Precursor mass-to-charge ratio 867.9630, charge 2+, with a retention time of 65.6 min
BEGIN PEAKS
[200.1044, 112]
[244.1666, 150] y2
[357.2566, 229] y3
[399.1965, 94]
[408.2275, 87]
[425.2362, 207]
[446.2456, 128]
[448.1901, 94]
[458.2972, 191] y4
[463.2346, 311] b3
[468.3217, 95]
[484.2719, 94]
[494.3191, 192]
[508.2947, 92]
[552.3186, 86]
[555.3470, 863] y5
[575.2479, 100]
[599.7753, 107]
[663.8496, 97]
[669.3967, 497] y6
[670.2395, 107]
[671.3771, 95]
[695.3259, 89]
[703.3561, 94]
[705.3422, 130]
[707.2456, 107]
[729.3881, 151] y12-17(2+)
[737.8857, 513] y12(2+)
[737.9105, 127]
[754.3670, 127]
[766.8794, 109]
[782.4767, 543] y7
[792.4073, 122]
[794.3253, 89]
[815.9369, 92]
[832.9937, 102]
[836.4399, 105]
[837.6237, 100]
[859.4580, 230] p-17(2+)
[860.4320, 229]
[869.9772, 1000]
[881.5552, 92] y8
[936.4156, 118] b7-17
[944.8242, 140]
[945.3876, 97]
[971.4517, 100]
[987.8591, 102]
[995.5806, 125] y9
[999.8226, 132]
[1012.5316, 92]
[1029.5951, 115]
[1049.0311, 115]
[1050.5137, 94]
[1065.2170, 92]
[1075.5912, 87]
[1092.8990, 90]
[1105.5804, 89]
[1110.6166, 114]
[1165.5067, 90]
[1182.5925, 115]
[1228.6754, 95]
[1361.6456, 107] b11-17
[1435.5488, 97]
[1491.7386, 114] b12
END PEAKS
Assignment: FLW[+15.9949]YNNVINPTLPK (confidence 0.90)
Matched intensity: 40%
Order taken from the database: F1-L2, Y4-N5, P13-K14

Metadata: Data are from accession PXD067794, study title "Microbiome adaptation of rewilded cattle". The sample was obtained from Bos taurus. The protease used was trypsin. These spectra were measured on timsTOF Pro.